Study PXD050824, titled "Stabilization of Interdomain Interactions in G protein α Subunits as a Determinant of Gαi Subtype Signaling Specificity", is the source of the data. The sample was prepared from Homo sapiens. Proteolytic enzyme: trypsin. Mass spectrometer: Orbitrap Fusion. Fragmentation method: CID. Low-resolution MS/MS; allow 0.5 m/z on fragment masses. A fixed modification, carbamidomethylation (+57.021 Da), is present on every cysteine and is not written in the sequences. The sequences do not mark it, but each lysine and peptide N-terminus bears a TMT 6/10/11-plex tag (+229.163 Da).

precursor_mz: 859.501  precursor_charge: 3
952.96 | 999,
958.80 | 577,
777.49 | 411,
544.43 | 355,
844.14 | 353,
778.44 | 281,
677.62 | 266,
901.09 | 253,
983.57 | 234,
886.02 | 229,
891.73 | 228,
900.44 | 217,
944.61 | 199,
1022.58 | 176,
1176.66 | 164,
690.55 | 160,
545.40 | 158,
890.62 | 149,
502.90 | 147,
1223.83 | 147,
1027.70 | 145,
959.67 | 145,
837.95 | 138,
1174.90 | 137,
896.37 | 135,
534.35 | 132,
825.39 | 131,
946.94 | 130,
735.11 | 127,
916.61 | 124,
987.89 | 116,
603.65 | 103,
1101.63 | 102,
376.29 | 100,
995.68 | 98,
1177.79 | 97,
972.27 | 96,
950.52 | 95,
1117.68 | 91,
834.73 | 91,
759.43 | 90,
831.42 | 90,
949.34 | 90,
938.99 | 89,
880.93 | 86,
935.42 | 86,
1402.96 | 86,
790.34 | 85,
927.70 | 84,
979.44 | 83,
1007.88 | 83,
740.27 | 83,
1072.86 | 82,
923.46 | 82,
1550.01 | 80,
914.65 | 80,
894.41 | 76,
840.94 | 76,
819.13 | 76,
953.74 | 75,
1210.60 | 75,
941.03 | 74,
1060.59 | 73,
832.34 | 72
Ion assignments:
m/z 376.29: y1
m/z 534.35: y3
m/z 690.55: y5
m/z 759.43: y6-H2O
m/z 777.49: y6
m/z 890.62: y7
m/z 900.44: y15++ or b14++
m/z 1022.58: b17++
m/z 1027.70: y8
m/z 1072.86: b18++
m/z 1174.90: y9
m/z 1176.66: b9
m/z 1177.79: b9 M+1
m/z 1402.96: b11
m/z 1550.01: b12
Hits: {"FSSVQLLGDLLFHISGVTGK": 0.99}
PTMs: only the fixed ones
Elemental formula: C114[13C]8H196N26[15N]2O32
Backbone bonds with an ion: 9 of 19
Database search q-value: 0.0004
Protein: Stalled ribosome sensor GCN1 (GCN1, Q92616)
Residues: 1833-1852
Taxon: Homo sapiens
Neutral mass: 2575.481 Da